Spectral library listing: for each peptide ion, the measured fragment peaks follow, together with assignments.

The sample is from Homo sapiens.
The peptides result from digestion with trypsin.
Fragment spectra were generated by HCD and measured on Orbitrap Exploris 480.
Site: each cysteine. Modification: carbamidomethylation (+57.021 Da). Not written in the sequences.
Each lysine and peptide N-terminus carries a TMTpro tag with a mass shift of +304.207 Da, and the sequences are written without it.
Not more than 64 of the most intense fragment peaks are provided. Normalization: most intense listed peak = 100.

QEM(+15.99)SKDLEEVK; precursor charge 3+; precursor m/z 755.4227
173.149 -> I=5.4
230.170 -> I=37.5
232.176 -> I=7.1
233.180 -> I=20.1
305.214 -> I=21.8 (cleaved tag)
323.224 -> I=5.3
388.286 -> I=7.2
405.277 -> I=6.8 (a1)
433.272 -> I=25.3 (b1)
451.319 -> I=37.7 (y1)
534.319 -> I=11.1 (a2)
550.387 -> I=17.4 (y2)
562.314 -> I=14.1 (b2)
582.845 -> I=11.0
591.850 -> I=6.0
640.359 -> I=48.4
672.358 -> I=25.6 (b6^2)
679.429 -> I=15.8 (y3)
696.901 -> I=7.2
705.412 -> I=5.2
729.402 -> I=5.5
734.091 -> I=100.0 (prec-CH4SO^3)
734.946 -> I=11.0 (y7^2)
749.413 -> I=5.0 (prec-H2O^3)
750.414 -> I=6.0
761.422 -> I=10.2
778.460 -> I=7.1 (y8^2)
782.448 -> I=5.8
808.471 -> I=16.1 (y4)
819.980 -> I=5.7
825.944 -> I=9.9
857.943 -> I=4.4 (b9^2)
862.482 -> I=6.8
875.481 -> I=5.9
875.980 -> I=7.2
884.499 -> I=6.7
907.479 -> I=5.1 (b10^2)
921.555 -> I=75.6 (y5)
948.530 -> I=8.4
985.049 -> I=6.4
986.053 -> I=9.2
1007.553 -> I=4.8
1009.566 -> I=5.5
1011.556 -> I=8.9
1014.567 -> I=9.5
1020.065 -> I=33.6
1020.566 -> I=45.8
1023.075 -> I=54.1
1036.582 -> I=29.3 (y6)
1045.056 -> I=5.0
1046.562 -> I=4.3
1052.063 -> I=14.5
1054.068 -> I=17.0
1118.574 -> I=10.1
1121.584 -> I=6.0
1122.586 -> I=8.4
1123.593 -> I=10.4
1124.594 -> I=12.4
1186.587 -> I=4.9
1188.594 -> I=5.6
1279.713 -> I=8.3 (b6-CH4SO)
1877.994 -> I=6.3
1886.009 -> I=5.0
1890.030 -> I=11.5
Probability correct: 99%